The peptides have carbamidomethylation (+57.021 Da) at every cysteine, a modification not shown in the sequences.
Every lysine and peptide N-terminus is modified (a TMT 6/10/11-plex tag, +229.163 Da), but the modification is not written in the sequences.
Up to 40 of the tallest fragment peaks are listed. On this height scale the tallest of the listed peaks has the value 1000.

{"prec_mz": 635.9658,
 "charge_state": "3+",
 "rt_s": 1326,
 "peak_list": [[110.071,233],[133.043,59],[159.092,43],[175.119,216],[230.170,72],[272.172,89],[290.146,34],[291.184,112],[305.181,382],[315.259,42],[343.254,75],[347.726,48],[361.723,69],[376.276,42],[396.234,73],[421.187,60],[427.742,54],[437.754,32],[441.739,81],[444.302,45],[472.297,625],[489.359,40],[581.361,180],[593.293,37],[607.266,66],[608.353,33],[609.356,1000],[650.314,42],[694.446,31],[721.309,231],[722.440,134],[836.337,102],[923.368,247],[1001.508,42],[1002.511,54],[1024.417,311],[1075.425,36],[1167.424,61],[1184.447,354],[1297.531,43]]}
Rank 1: IEHICTSDNWMDR
P(correct): 0.99
Not ruled out: none
Mods: only the fixed ones
Monoisotopic mass: 1904.8712 Da
Precursor error: +2.3 ppm
Intensity explained: 88%
Bond coverage: 12 of 12
Residues the ladder does not order: none
Interpreted peaks: 175.119 (y1 +R); 290.146 (y2 +D); 421.187 (y3 +M); 607.266 (y4 +W); 721.309 (y5 +N); 836.337 (y6 +D); 923.368 (y7 +S); 1024.417 (y8 +T); 1184.447 (y9 +C); 1297.531 (y10 +I); 343.254 (b1 +I); 472.297 (b2 +E); 609.356 (b3 +H); 305.181 (b3 2+); 722.440 (b4 +I); 361.723 (b4 2+); 441.739 (b5 2+ +C); 593.293 (b8 2+ +TSD); 650.314 (b9 2+ +N); 1167.424 (y9-NH3); 315.259 (a1); 444.302 (a2); 581.361 (a3); 694.446 (a4); 110.071 (immonium H); 133.043 (immonium C(cam)); 159.092 (immonium W); 230.170 (intact tag)

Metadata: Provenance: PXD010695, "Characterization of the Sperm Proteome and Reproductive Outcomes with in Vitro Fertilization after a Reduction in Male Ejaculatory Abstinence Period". Organism of origin: Homo sapiens. Recorded for this sample: material: sperm from semen; clinical group: normal. The protease used was trypsin. Acquired on Orbitrap Fusion with HCD.